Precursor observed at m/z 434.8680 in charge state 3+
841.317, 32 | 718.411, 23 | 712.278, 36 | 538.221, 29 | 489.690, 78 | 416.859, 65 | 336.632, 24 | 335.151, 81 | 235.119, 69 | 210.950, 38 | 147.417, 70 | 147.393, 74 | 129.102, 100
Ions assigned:
  335.151 y2
  489.690 y7++
  538.221 y8++
  712.278 y5
  841.317 y6
Top candidate: VKPHEFDDC(cam)R
Chance of being right: 99%
Not ruled out: nothing close
Formula: C55H83N17O18S; Theoretical neutral mass: 1301.5823 Da; Share of listed intensity explained: 36%; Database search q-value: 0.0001; Precursor neutral mass: 1301.582 Da; Order taken from the database: V1-K2, F6-D8, C9-R10

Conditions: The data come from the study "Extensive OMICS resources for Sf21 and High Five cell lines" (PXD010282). Organisms in this study: Spodoptera frugiperda and Trichoplusia ni. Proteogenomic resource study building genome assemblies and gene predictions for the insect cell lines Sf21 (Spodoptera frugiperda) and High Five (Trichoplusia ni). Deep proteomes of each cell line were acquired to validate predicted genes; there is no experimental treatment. Sample conditions: strain: High Five; material: cells; extract: tryptic peptides, high pH reversed-phase prefractionated; method: MaxQuant Andromeda peak list, HCD FTMS. The proteins underwent trypsin digestion. Fragment m/z values are singly charged equivalents where a charge could be assigned, and as recorded otherwise.